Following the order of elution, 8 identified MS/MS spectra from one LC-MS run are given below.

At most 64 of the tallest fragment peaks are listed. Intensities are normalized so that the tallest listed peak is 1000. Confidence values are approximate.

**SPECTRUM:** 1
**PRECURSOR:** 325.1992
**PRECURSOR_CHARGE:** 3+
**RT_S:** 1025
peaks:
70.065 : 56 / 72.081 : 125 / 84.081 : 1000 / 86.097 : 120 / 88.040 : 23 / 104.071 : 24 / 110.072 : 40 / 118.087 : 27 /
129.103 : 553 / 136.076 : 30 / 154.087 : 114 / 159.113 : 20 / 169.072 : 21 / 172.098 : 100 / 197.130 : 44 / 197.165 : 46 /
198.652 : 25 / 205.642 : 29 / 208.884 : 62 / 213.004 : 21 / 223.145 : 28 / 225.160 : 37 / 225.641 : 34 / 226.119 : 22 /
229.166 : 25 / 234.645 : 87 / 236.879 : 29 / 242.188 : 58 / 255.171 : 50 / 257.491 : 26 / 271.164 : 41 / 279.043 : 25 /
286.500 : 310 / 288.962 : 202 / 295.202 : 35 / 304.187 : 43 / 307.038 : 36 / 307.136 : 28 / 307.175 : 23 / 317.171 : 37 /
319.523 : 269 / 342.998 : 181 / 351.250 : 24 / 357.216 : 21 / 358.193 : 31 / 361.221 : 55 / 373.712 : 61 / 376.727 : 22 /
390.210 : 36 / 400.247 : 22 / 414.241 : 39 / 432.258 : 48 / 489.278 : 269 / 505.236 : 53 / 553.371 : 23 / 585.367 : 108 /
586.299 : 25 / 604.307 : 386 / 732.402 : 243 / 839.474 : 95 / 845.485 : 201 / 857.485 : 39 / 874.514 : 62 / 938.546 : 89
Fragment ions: 72.081 immonium V | 84.081 immonium K-NH3 | 86.097 immonium L/I | 88.040 immonium D | 118.087 y1 | 225.160 b2-NH3 | 234.645 b4-NH3++ | 242.188 b2 | 319.523 p-NH3+++ | 357.216 int(LKD) | 358.193 y7-NH3++ | 361.221 y3 | 376.727 b7-NH3++ | 414.241 y4-H2O | 432.258 y4 | 489.278 y5 | 586.299 y6-H2O | 604.307 y6 | 732.402 y7 | 839.474 b8-NH3 | 845.485 y8
Candidate: KLKDGARSV
ID confidence: confident
Modified residues: none | Formula: C41H76N14O13 | Precursor error: +4.2 ppm | Matched intensity: 53% | Protein's organism: Homo sapiens | Observed mass: 972.576 Da

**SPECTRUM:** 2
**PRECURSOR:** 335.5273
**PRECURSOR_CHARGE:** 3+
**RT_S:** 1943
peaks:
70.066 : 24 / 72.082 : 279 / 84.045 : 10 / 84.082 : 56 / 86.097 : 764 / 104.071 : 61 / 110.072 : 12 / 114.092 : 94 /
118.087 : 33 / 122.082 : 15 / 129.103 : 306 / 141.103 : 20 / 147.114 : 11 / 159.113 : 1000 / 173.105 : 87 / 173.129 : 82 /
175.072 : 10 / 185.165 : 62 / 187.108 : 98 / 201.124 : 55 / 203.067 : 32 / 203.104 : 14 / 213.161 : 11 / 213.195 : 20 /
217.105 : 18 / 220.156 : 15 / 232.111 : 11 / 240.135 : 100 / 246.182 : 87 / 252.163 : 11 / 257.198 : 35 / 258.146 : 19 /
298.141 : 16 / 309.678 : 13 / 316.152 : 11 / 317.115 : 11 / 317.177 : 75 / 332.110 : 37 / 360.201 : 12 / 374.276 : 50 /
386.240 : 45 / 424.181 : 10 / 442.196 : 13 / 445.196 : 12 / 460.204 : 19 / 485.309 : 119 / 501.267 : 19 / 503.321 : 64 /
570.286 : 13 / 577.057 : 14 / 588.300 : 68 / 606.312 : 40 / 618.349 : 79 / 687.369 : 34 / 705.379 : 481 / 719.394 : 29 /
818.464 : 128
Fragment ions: 72.082 immonium V | 84.045 immonium E-H2O | 84.082 immonium K-NH3 | 86.097 immonium L/I | 118.087 y1 | 159.113 a2 | 173.129 int(IS-CO) | 175.072 int(SD-CO) | 185.165 int(VI-CO) | 187.108 b2 | 201.124 int(IS) | 203.067 int(SD) | 213.161 int(VI) | 240.135 int(EK-H2O) | 246.182 y2 | 252.163 y4++ | 257.198 int(KK) | 258.146 int(EK) | 298.141 int(ISD-H2O) | 309.678 y5++ | 316.152 int(ISD) | 332.110 int(SDE) | 374.276 y3 | 386.240 int(EKK) | 445.196 int(ISDE) | 460.204 int(SDEK) | 485.309 y4-H2O | 501.267 int(DEKK) | 503.321 y4 | 618.349 y5 | 687.369 y6-H2O | 705.379 y6 | 818.464 y7
Candidate: SVISDEKKV
ID confidence: confident
Modified residues: none | Formula: C43H77N11O16 | Precursor error: +5.1 ppm | Matched intensity: 80% | Protein's organism: Homo sapiens | Observed mass: 1003.560 Da

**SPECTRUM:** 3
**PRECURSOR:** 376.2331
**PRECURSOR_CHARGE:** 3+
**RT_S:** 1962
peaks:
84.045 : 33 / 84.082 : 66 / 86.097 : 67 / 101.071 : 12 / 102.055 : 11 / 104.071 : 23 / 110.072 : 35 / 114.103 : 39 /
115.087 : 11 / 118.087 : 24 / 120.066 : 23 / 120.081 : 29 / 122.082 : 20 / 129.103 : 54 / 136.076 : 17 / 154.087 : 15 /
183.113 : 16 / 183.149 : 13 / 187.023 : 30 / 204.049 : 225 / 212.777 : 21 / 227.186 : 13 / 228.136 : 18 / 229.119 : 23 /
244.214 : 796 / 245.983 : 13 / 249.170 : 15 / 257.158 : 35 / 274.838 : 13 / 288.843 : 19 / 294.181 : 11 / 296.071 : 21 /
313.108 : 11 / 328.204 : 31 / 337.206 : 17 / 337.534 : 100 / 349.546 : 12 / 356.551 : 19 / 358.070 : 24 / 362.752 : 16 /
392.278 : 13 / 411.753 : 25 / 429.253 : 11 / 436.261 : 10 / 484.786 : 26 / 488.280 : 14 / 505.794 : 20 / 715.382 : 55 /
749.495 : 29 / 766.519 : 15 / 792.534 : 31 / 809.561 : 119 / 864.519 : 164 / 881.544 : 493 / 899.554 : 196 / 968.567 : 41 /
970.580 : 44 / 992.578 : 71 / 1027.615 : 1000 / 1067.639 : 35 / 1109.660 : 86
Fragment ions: 84.045 immonium Q-NH3 | 86.097 immonium L/I | 101.071 immonium Q | 118.087 y1 | 228.136 y2-H2O | 229.119 y2-NH3 | 249.170 b4++ | 429.253 y7++ | 749.495 b6-NH3 | 766.519 b6 | 864.519 b7-NH3 | 881.544 b7 | 970.580 y8 | 992.578 b8-NH3
Candidate: RLARLRDQV
ID confidence: confident
Modified residues: none | Formula: C47H87N19O13 | Precursor error: +3.9 ppm | Matched intensity: 23% | Protein's organism: Homo sapiens | Observed mass: 1125.677 Da

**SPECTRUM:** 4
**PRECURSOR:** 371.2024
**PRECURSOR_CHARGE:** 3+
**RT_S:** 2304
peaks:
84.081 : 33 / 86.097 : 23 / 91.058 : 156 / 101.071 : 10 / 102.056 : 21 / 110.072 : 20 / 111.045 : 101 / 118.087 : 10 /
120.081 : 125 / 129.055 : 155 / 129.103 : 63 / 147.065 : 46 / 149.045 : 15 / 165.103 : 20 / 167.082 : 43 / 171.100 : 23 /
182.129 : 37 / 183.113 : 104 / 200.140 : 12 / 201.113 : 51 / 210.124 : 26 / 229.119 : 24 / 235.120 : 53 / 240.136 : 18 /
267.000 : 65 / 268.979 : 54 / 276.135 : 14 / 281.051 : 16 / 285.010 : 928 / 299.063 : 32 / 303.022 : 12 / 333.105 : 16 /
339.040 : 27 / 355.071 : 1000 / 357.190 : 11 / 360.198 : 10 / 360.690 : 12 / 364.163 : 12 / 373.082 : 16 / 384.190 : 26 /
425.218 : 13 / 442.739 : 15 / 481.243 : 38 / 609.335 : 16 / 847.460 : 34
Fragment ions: 84.081 immonium K-NH3 | 101.071 a1 | 102.056 immonium E | 110.072 immonium H | 118.087 y1 | 120.081 immonium F | 200.140 a2 | 210.124 b2-H2O | 229.119 y2-H2O | 357.190 b3-H2O | 360.198 y6-H2O++ | 360.690 y6-NH3++ | 384.190 y3 | 442.739 y7++ | 481.243 y4 | 609.335 y5 | 847.460 b7-H2O
Candidate: QVFQKPHEV
ID confidence: fairly confident
Modified residues: none | Formula: C51H78N14O14 | Precursor error: +2.9 ppm | Matched intensity: 13% | Protein's organism: Homo sapiens | Observed mass: 1110.585 Da

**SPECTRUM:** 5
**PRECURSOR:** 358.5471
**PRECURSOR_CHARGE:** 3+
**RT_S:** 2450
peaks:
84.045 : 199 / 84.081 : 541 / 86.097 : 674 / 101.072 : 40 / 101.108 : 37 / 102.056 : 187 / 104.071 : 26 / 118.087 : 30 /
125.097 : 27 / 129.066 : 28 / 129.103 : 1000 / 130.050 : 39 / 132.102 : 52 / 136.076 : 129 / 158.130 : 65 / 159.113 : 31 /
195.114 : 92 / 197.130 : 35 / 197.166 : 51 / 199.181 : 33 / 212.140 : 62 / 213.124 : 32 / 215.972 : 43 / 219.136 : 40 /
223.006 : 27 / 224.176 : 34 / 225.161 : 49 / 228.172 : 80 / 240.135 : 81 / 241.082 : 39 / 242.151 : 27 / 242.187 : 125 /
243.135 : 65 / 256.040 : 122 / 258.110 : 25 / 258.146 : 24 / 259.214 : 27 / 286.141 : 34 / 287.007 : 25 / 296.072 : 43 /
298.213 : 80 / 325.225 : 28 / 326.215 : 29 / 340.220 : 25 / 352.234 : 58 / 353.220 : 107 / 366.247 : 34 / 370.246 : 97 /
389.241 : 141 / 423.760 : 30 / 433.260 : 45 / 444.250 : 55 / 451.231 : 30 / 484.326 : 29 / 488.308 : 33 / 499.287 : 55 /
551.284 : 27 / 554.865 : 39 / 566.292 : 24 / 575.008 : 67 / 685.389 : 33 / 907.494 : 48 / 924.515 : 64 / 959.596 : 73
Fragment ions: 84.045 immonium E-H2O | 84.081 immonium K-NH3 | 86.097 immonium L/I | 101.072 immonium Q | 101.108 a1 | 102.056 immonium E | 132.102 y1 | 224.176 b2-H2O | 225.161 b2-NH3 | 242.187 b2 | 243.135 y2-H2O | 352.234 b3-H2O | 353.220 b3-NH3 | 370.246 b3 | 389.241 y3 | 488.308 y4 | 499.287 b4 | 685.389 b6 | 924.515 b8-H2O
Candidate: KLQESVKEI
ID confidence: confident
Modified residues: none | Formula: C47H84N12O16 | Precursor error: +6.2 ppm | Matched intensity: 47% | Protein's organism: Homo sapiens | Observed mass: 1072.619 Da

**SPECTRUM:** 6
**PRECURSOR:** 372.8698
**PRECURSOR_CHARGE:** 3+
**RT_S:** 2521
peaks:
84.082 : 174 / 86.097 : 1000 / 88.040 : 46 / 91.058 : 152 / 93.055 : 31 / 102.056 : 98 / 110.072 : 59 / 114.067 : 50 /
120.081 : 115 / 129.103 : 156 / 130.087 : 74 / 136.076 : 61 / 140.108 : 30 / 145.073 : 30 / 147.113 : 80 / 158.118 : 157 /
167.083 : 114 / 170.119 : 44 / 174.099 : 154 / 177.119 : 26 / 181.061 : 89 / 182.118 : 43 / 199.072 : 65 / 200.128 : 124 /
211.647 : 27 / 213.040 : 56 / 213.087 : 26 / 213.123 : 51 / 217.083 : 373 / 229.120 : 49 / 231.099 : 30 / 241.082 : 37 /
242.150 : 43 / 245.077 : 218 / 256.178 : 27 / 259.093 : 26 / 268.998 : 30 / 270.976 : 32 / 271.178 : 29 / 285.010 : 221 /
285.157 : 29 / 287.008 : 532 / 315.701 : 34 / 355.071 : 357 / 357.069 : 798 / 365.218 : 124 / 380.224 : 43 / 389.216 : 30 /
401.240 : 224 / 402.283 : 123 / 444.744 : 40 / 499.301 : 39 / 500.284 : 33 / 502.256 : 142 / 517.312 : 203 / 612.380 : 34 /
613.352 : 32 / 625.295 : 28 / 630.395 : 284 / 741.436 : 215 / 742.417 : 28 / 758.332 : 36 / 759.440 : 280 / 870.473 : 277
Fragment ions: 84.082 immonium K-NH3 | 86.097 immonium L/I | 88.040 immonium D | 102.056 immonium E | 129.103 y1-H2O | 130.087 y1-NH3 | 147.113 y1 | 229.120 b2 | 315.701 y5++ | 380.224 y6++ | 402.283 y3 | 444.744 y7++ | 499.301 y4-H2O | 500.284 y4-NH3 | 502.256 y8++ | 517.312 y4 | 612.380 y5-H2O | 630.395 y5 | 741.436 y6-H2O | 742.417 y6-NH3 | 759.440 y6 | 870.473 y7-H2O
Candidate: LDEELDRVK
ID confidence: confident
Modified residues: none | Formula: C47H81N13O18 | Precursor error: +4.8 ppm | Matched intensity: 42% | Protein's organism: Homo sapiens | Observed mass: 1115.588 Da

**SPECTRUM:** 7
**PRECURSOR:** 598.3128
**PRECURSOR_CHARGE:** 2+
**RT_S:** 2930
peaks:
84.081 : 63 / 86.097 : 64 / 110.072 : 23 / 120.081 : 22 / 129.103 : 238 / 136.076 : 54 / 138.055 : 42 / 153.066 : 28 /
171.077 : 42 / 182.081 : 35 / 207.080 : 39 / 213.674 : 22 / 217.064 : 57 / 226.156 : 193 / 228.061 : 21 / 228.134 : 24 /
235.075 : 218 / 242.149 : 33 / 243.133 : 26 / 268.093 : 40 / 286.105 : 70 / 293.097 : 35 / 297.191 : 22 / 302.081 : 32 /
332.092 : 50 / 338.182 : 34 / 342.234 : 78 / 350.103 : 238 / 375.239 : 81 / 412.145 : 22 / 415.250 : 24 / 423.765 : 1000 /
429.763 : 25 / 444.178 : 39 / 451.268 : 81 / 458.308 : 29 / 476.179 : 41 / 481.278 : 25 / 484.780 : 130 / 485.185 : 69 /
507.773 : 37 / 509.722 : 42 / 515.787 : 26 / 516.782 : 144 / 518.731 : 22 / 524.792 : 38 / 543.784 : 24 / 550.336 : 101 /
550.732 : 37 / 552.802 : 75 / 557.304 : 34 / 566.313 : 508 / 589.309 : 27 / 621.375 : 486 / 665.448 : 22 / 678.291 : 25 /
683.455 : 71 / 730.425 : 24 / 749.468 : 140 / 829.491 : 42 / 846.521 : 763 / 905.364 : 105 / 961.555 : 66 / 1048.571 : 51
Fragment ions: 84.081 immonium K-NH3 | 86.097 immonium L/I | 136.076 immonium Y | 171.077 b2-CH4SO | 182.081 y1 | 207.080 a2 | 217.064 b2-H2O | 226.156 int(PK) | 235.075 b2 | 286.105 b3-CH4SO | 297.191 int(PKA) | 332.092 b3-H2O | 338.182 y2 | 350.103 b3 | 375.239 y6++ | 415.250 y7-NH3++ | 423.765 y7++ | 451.268 y3 | 481.278 y8++ | 507.773 b9++ | 515.787 y9-H2O++ | 524.792 y9++ | 550.336 y4 | 566.313 p-CH4SO++ | 589.309 p-H2O++ | 621.375 y5 | 665.448 int(PKAVLR) | 749.468 y6 | 829.491 y7-NH3 | 846.521 y7 | 961.555 y8 | 1048.571 y9
Candidate: M(+15.99)SDPKAVLRY
ID confidence: confident
Modified residues: oxidation on M1 | Formula: C52H86N14O16S | Precursor error: +3.6 ppm | Matched intensity: 74% | Protein's organism: Homo sapiens | Observed mass: 1194.611 Da

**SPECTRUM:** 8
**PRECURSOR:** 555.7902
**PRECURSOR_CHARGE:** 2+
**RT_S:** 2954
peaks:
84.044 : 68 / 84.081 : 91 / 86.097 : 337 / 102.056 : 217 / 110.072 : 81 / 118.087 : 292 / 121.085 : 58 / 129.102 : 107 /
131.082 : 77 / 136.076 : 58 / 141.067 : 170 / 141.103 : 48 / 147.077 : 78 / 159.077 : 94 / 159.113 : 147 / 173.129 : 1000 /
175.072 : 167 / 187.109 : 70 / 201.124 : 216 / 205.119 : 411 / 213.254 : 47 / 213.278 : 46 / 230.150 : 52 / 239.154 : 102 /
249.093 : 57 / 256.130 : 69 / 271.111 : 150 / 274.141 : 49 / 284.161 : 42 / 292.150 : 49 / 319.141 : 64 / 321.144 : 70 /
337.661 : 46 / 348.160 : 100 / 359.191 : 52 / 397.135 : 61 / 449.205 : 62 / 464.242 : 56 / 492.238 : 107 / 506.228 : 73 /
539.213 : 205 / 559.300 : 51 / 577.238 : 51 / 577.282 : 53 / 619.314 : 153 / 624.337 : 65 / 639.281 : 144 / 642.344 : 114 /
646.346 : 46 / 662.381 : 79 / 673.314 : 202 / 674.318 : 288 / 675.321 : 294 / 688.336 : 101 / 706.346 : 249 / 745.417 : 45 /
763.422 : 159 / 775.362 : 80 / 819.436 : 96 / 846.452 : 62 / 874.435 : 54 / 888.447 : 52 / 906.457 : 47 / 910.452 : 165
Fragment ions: 84.044 immonium E-H2O | 84.081 immonium K-NH3 | 86.097 immonium L/I | 102.056 immonium E | 118.087 y1 | 147.077 int(SS-CO) | 173.129 a2 | 175.072 int(SS) | 187.109 y2-H2O | 201.124 b2 | 205.119 y2 | 230.150 int(TK) | 249.093 int(M(+15.99)T) | 274.141 y3-H2O | 284.161 b3-CH4SO | 292.150 y3 | 348.160 b3 | 359.191 int(TKE) | 449.205 b4 | 506.228 int(M(+15.99)TKE) | 559.300 b5-H2O | 642.344 b6-CH4SO | 662.381 y6 | 688.336 b6-H2O | 706.346 b6 | 745.417 y7-H2O | 763.422 y7 | 819.436 b7 | 888.447 b8-H2O | 906.457 b8 | 910.452 y8
Candidate: SLM(+15.99)TKEISSV
ID confidence: confident
Modified residues: oxidation on M3 | Formula: C46H83N11O18S | Precursor error: +1.8 ppm | Matched intensity: 58% | Protein's organism: Homo sapiens | Observed mass: 1109.566 Da

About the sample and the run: Organism of origin: Homo sapiens. The peptides were not produced by a protease digestion step. Instrument: orbitrap.